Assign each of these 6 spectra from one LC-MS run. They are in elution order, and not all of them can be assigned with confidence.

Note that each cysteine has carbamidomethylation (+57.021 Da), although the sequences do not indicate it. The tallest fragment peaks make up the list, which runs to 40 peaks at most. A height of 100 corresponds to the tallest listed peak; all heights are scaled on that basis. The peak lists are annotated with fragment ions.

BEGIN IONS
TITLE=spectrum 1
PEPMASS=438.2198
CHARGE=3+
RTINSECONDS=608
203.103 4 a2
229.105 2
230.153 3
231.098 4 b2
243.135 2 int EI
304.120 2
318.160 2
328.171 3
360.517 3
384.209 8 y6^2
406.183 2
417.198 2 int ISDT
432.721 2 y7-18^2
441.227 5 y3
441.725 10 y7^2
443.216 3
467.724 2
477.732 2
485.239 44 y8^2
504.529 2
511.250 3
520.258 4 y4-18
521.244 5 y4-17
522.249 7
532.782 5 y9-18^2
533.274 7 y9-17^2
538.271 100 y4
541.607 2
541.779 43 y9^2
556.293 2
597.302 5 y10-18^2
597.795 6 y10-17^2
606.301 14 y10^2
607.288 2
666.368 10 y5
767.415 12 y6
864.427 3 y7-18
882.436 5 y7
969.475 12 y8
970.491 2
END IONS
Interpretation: TEISDTKPHER
Probability correct: 99%
Alternative assignments: none
Mods: none; Formula: C54H89N17O21; Mass error: -3.3 ppm; Intensity explained: 87%

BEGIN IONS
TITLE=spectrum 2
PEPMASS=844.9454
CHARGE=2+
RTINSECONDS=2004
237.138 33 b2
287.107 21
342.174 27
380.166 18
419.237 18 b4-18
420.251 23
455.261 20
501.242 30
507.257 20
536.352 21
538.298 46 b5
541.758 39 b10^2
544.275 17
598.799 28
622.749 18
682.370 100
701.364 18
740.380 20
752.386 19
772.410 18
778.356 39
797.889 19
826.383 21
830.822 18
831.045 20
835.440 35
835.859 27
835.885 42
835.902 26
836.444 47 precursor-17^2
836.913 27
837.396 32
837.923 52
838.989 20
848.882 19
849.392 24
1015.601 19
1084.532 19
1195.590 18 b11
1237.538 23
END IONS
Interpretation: HVSLTSEEQALFLSK
Probability correct: 90%
Alternative assignments: none
Mods: none; Formula: C75H121N19O25; Mass error: -1.1 ppm; Intensity explained: 18%
Probable second peptide in the scan: GGLNLSNWAGGDVSDTK, charge 2, m/z 845.90; its peaks: 342.174 = b4; 455.261 = b5; 778.356 = y8; 849.392 = y9

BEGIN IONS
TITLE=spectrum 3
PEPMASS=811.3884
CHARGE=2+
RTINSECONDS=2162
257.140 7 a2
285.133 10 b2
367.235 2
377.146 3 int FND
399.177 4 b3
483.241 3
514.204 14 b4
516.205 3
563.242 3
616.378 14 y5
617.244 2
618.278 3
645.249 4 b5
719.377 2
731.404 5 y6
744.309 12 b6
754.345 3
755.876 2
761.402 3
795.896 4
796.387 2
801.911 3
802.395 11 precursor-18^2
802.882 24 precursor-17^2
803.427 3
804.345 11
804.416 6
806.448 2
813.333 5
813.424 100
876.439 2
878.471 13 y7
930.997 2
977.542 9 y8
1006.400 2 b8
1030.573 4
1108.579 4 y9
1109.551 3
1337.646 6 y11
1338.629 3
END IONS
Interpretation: HFNDMVFDTVIQR
Probability correct: 99%
Alternative assignments: none
Mods: none; Formula: C72H108N20O21S; Mass error: -5.9 ppm; Intensity explained: 44%

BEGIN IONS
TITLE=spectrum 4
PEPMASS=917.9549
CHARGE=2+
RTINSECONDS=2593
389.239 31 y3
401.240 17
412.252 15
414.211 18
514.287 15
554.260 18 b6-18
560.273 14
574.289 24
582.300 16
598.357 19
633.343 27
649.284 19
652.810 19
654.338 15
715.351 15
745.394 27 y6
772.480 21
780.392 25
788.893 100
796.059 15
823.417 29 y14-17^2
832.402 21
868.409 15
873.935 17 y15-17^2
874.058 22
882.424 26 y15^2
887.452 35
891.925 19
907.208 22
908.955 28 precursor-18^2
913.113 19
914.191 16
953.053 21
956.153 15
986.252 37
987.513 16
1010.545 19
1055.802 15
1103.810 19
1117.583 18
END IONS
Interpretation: ATSPTNFEEIINEIEK
Probability correct: 60%
Alternative assignments: none

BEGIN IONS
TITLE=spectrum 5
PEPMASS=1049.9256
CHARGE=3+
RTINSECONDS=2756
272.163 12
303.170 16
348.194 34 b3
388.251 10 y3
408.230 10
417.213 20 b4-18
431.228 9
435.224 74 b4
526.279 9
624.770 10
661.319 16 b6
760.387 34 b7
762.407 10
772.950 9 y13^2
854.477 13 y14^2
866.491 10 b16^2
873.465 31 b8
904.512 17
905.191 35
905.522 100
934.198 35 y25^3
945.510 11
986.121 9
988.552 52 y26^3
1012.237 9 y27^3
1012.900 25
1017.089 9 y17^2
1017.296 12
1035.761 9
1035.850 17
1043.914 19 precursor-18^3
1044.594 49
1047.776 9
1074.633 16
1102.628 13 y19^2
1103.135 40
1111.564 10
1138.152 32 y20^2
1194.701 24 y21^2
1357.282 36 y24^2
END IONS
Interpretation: IAYSPEVIAGNIIVYKPIENLYVSLLQK
Probability correct: 90%
Alternative assignments: none
Mods: none; Formula: C149H239N33O41; Mass error: -2.6 ppm; Intensity explained: 52%

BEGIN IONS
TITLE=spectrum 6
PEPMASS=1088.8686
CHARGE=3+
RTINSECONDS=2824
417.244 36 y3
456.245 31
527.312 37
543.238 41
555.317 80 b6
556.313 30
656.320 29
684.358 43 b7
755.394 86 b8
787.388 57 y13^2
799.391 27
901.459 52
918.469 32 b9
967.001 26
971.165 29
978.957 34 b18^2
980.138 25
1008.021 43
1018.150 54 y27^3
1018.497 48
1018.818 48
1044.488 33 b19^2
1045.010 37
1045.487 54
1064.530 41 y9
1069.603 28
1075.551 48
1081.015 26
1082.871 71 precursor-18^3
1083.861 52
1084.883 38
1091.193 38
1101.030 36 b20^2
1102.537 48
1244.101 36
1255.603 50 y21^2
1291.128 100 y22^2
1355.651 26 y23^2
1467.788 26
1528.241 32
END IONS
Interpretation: LVDGGLEAYDAFNVVQHQMIDVAQAYLER
Probability correct: 90%
Alternative assignments: none
Mods: none; Formula: C145H222N38O46S; Mass error: -2.5 ppm; Intensity explained: 46%

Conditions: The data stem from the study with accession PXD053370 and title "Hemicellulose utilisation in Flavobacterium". The sample originates from Flavobacterium sp. F52. Conditions of this sample: strain: DSM2064 (UW101); material: whole cells; medium: minimal A medium with xyloglucan. The proteins had been digested by trypsin. The spectra were recorded on Orbitrap Fusion.